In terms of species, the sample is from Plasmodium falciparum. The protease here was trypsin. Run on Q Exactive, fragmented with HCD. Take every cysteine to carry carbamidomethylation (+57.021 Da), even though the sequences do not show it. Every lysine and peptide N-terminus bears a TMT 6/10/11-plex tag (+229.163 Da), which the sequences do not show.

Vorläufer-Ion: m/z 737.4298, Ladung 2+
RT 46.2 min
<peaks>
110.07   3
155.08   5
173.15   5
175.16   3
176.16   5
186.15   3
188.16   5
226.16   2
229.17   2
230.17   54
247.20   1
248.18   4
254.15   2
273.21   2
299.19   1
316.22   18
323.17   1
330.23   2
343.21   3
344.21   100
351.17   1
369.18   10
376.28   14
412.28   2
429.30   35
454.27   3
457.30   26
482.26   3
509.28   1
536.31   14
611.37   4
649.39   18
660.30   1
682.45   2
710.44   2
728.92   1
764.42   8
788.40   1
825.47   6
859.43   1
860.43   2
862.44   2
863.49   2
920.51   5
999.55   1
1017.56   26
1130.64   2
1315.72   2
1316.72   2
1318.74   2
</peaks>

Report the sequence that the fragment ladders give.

The 2+ precursor ion, m/z 737.4298, has neutral mass 1472.845 Da.

y ions, from the C-terminus, starting at water plus a proton (19.018):
y1 376.28: +357.26 = K(+229.16)
y2 536.31: +160.03 = C(+57.02)
y3 649.39: +113.08 = L/I
y4 764.42: +115.03 = D
y5 863.49: +99.07 = V
y6 920.51: +57.02 = G
y7 1017.56: +97.05 = P
y8 1130.64: +113.08 = L/I
Taking the last y ion from MH+ leaves 343.21 = N with the terminal +229.16

For the b series, read from the N-terminus and start from a proton (1.007):
b1 344.21: +343.20 = N with the terminal +229.16
b2 457.30: +113.09 = L/I
b4 611.37: +154.07 = a gap that could be G + P
b5 710.44: +99.07 = V
b6 825.47: +115.03 = D
MH+ - H2O - last b ion: 630.37 = residues not identified by this step

The match is NIPGVDLCK (calculated mass 1472.843 Da). Telling L from I takes more than these masses.

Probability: 99%
Matched peaks: y1 +K (376.28) | y2 +C (536.31) | y3 +L (649.39) | y4 +D (764.42) | y5 +V (863.49) | y6 +G (920.51) | y7 +P (1017.56) | y7++ (509.28) | y8 +I (1130.64) | b1 +N (344.21) | b2 +I (457.30) | b4 +PG (611.37) | b5 +V (710.44) | b6 +D (825.47) | y7-H2O (999.55) | a1 (316.22) | a2 (429.30) | a5 (682.45) | precursor-NH3++ (728.92) | internal PG (155.08) | internal PGV (254.15) | internal PGVD (369.18) | internal PGVDL (482.26) | intact tag (230.17)